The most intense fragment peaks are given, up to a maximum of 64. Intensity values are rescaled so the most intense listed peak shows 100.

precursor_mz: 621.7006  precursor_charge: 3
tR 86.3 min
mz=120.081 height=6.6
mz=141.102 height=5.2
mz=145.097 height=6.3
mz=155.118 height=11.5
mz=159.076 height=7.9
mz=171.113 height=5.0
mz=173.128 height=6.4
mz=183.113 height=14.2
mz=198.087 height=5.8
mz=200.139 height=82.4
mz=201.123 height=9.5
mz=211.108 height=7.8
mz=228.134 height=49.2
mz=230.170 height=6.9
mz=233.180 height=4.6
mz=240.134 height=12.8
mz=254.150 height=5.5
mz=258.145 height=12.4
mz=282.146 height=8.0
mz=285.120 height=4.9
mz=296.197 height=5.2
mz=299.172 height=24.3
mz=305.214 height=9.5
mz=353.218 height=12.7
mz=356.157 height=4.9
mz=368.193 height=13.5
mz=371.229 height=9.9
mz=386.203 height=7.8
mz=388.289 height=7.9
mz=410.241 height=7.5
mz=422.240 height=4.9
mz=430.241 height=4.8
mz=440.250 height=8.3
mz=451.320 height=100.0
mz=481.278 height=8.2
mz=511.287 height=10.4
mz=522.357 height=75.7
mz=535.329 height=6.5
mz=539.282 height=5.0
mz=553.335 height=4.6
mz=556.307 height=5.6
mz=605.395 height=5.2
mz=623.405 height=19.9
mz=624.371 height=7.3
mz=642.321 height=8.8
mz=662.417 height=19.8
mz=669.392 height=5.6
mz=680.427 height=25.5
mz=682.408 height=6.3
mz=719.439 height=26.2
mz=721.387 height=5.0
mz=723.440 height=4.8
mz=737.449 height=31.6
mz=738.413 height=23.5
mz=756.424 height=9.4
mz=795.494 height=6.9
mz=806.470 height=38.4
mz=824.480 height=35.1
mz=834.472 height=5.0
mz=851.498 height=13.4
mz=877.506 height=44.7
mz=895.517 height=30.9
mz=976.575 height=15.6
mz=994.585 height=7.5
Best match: NLASLGLSLVASGGTAK(+304.21)
Est. probability: 0.99
Not ruled out: n/a
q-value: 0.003
Measured neutral mass: 1862.080 Da
Identified fragments:
159.076	AS internal
171.113	LG internal
173.128	SL-CO internal
183.113	SL-H2O internal
200.139	a2
201.123	SL internal
211.108	b2-NH3
228.134	b2
240.134	SLG-H2O internal
258.145	SLG internal
282.146	b3-NH3
299.172	b3
305.214	cleaved tag
368.193	b4-H2O
371.229	SLGL internal
386.203	b4
451.320	y1
481.278	b5-H2O
522.357	y2
539.282	b6-NH3
556.307	b6
605.395	y3-H2O
623.405	y3
662.417	y4-H2O
669.392	b7
680.427	y4
719.439	y5-H2O
737.449	y5
738.413	b8-H2O
756.424	b8
806.470	y6-H2O
824.480	y6
851.498	b9-H2O
877.506	y7-H2O
895.517	y7
976.575	y8-H2O
994.585	y8

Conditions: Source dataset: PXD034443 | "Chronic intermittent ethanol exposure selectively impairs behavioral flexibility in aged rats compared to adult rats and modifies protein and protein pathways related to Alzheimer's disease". The sample originates from Rattus norvegicus. Sample details: material: hippocampus; time: aged (70 weeks old at start); tmt mix: ethanol gavage and water gavage rats; fraction: 15. The protease used was trypsin. The mass spectrometer was Q Exactive HF.